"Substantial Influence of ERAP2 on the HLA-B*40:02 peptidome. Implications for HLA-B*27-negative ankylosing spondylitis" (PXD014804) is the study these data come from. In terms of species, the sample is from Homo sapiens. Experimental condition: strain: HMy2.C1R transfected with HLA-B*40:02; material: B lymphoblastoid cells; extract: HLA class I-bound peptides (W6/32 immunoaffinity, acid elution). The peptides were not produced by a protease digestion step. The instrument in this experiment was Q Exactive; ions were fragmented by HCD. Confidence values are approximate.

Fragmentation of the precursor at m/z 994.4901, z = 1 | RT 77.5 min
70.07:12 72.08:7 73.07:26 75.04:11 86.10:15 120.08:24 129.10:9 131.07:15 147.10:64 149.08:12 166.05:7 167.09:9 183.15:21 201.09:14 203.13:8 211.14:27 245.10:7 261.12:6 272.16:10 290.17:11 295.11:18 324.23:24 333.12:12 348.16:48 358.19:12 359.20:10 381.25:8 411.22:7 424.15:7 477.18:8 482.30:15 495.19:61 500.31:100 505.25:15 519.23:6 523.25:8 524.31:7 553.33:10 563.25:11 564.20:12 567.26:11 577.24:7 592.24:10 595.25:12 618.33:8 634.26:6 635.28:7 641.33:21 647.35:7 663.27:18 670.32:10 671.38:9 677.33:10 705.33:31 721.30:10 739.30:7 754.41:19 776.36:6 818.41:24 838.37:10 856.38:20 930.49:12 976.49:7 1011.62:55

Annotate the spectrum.
290.17 (y3), 500.31 (y5), 201.09 (b2), 348.16 (b3), 495.19 (b4), 592.24 (b5), 705.33 (b6), 818.41 (b7), 272.16 (y3-H2O), 482.30 (y5-H2O), 477.18 (b4-H2O), 641.33 (b6-CH4SO), 754.41 (b7-CH4SO), 677.33 (a6), 930.49 (parent-CH4SO), 976.49 (parent-H2O), 324.23 (int PIL), 381.25 (int PILG), 424.15 (int EFM[+15.9949]), 505.25 (int FM[+15.9949]PI), 70.07 (Imm-P), 86.10 (Imm-L/I), 120.08 (Imm-F)

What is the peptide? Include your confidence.
AEFM[+15.9949]PILGT
How sure: 99%

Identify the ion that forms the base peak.
The peak at m/z 500.31 comes from y5, that is, the last 5 residues (PILGT), charge 1+.

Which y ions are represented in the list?
y3 and y5.

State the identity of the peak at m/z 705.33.
Identity of m/z 705.33: b6 - the first 6 residues (AEFMPI), charge 1+.

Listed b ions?
b2, b3, b4, b5, b6 and b7.